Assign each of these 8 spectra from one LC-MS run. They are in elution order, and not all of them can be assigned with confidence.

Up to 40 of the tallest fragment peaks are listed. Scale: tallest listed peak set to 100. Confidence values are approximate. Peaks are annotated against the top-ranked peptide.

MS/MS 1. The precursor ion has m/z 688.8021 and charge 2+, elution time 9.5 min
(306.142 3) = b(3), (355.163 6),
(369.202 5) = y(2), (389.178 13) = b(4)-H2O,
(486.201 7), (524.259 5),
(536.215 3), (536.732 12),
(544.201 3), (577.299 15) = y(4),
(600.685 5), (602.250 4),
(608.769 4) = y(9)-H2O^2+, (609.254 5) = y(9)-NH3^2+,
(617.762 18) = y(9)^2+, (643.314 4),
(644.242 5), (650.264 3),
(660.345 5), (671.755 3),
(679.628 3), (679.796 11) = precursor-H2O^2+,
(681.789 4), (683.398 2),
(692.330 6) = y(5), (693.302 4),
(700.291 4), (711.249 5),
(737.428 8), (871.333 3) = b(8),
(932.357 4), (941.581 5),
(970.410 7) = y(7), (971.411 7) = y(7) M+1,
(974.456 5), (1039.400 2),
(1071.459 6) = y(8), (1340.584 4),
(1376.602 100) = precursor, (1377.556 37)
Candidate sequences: {"AAYTYDDAHH[Carbamidomethyl]R": "likely", "AAYTYDDAH[Carbamidomethyl]HR": "unlikely"}
The doubt is over which residue is modified.

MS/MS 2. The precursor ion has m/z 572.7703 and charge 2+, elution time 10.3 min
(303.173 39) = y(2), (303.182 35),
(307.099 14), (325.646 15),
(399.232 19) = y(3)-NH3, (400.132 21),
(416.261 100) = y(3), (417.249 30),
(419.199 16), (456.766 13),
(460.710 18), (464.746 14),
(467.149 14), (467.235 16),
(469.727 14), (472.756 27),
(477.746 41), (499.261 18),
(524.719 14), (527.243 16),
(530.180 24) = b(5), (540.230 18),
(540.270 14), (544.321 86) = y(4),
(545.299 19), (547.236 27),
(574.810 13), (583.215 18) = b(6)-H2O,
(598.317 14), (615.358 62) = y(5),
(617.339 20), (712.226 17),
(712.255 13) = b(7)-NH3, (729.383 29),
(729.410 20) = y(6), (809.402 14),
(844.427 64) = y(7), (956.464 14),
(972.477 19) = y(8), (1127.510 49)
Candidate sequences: {"GDQN[Deamidated]NAQLQR": "likely", "GDQNN[Deamidated]AQLQR": "unlikely"}
The doubt is over which residue is modified.

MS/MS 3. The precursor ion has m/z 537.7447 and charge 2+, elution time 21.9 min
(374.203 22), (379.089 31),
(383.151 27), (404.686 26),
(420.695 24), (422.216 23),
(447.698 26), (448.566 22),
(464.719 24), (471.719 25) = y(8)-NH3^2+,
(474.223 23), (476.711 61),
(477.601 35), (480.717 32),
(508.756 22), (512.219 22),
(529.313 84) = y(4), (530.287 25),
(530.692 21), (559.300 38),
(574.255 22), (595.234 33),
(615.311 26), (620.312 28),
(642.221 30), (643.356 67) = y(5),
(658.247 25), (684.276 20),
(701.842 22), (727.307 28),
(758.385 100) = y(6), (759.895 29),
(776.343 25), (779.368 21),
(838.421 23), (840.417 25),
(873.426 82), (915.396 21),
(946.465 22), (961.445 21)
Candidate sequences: {"N[Deamidated]SNDNPWVK": "possible", "NSN[Deamidated]DNPWVK": "unlikely"}
The doubt is over which residue is modified.

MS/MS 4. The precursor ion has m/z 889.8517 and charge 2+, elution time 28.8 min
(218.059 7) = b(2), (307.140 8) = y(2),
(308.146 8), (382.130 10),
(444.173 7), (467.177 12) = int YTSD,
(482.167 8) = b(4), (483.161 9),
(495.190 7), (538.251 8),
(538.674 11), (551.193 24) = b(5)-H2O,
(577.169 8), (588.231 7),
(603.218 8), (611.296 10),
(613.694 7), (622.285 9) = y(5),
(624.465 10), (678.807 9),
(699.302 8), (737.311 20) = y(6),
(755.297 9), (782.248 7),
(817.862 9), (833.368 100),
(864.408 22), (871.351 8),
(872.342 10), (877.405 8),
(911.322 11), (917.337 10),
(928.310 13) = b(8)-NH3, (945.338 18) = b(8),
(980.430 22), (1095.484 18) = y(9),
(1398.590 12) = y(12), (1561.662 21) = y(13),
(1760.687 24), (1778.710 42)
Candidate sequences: {"GC[Carbamidomethyl]YTSDNFPN[Deamidated]DSLC[Carbamidomethyl]K": "likely", "GC[Carbamidomethyl]YTSDN[Deamidated]FPNDSLC[Carbamidomethyl]K": "unlikely"}
The doubt is over which residue is modified.

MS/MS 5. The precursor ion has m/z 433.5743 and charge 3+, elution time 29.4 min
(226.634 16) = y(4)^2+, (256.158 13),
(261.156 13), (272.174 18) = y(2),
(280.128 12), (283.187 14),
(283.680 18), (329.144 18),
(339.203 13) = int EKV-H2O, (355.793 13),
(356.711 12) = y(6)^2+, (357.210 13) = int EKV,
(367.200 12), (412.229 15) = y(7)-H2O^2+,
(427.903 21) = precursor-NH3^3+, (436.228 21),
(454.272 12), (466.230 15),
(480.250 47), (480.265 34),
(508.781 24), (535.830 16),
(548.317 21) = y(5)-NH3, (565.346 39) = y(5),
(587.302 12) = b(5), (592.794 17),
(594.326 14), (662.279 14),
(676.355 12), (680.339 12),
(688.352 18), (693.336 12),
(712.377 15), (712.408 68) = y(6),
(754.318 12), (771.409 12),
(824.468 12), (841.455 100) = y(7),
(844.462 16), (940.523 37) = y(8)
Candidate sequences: {"TEKVEFLT[Dehydrated]PPR": "probable"}

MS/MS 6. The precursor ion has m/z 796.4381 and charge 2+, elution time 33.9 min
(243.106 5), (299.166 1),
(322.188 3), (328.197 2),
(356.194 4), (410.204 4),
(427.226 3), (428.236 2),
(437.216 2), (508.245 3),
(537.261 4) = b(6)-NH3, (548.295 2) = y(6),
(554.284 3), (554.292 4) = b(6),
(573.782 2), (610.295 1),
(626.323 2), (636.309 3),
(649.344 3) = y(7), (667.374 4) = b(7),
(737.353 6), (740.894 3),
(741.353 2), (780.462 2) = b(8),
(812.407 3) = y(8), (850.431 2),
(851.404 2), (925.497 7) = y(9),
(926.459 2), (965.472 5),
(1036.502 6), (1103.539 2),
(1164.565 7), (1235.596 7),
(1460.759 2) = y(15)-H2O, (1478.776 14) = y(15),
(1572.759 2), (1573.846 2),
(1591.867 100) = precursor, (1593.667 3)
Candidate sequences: {"IPAGTNIIYTSSVAGK": "probable"}

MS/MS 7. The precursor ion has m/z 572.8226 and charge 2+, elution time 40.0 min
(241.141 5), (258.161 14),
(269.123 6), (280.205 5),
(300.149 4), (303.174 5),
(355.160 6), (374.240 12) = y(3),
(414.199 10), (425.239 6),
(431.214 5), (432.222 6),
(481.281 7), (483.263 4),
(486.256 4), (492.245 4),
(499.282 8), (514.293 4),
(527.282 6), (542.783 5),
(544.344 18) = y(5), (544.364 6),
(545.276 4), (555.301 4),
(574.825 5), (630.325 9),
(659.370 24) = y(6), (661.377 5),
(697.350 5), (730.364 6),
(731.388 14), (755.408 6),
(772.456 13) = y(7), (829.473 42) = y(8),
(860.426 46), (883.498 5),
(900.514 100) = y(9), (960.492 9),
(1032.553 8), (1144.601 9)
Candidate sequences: {"LMAGLDGIINK": "confident"}

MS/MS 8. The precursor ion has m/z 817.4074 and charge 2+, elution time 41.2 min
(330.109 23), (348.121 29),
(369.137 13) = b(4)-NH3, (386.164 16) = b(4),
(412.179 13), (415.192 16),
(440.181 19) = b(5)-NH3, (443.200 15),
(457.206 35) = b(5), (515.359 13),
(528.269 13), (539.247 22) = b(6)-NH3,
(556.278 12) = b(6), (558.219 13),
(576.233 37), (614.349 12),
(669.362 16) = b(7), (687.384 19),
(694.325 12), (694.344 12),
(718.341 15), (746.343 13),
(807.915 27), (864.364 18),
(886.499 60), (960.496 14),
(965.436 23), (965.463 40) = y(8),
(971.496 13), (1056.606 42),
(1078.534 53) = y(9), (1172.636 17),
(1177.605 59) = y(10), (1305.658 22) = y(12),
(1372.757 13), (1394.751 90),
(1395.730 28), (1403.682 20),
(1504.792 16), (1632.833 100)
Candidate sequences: {"DNVGAVIFGQDQ[Deamidated]EIK": "possible", "DNVGAVIFGQ[Deamidated]DQEIK": "possible"}
The doubt is over which residue is modified.

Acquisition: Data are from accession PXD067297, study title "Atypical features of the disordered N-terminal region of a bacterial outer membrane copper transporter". This one is from Caulobacter vibrioides NA1000. Experimental condition: strain: NA1000; medium: PYE. Peptides were generated by digestion with trypsin. Instrument used: timsTOF Pro.